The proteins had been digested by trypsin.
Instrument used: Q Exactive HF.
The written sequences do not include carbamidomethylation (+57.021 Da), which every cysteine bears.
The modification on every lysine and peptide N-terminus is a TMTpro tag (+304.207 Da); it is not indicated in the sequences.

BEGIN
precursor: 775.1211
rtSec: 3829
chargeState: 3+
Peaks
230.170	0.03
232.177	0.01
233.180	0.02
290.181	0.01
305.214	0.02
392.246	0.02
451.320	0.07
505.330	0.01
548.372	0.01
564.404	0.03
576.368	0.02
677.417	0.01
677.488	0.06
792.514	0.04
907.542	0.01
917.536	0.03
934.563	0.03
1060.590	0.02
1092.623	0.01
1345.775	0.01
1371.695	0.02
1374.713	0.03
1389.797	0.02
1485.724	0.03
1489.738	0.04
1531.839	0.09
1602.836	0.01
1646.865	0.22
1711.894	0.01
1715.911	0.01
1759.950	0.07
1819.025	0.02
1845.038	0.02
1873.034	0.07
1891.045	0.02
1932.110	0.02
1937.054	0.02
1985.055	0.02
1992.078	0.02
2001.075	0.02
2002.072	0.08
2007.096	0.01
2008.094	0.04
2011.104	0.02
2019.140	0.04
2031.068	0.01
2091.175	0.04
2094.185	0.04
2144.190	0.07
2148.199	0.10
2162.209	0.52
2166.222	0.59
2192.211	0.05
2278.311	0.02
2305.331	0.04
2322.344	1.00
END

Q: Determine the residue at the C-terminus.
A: K = lysine.

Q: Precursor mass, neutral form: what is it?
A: Applying (m/z − 1.00728) × 3 yields 2322.341 Da.

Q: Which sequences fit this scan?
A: SLATTRPTVNADDLLK, 99%

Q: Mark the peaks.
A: {"451.32": "y(1) +K", "564.40": "y(2) +L", "677.49": "y(3) +L", "792.51": "y(4) +D", "907.54": "y(5) +D", "1092.62": "y(7) +NA", "1389.80": "y(10) +PTV", "1819.03": "y(14)", "1932.11": "y(15) +L", "392.25": "b(1) +S", "505.33": "b(2) +L", "576.37": "b(3) +A", "677.42": "b(4) +T", "934.56": "b(6) +TR", "1345.78": "b(10)", "1531.84": "b(12) +AD", "1646.87": "b(13) +D", "1759.95": "b(14) +L", "1873.03": "b(15) +L", "917.54": "b(6)-NH3", "548.37": "a(3)", "1845.04": "a(15)", "305.21": "intact tag"}

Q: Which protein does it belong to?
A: Vacuolar protein sorting-associated protein 4A (Vps4a, Q793F9), residues 410 to 425.

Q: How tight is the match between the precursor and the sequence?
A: The mass error is +0.5 ppm, as the calculated m/z is 775.1207.

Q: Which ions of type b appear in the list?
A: b1, b2, b3, b4, b6, b10, b12, b13, b14 and b15.

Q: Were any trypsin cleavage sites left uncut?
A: It has none.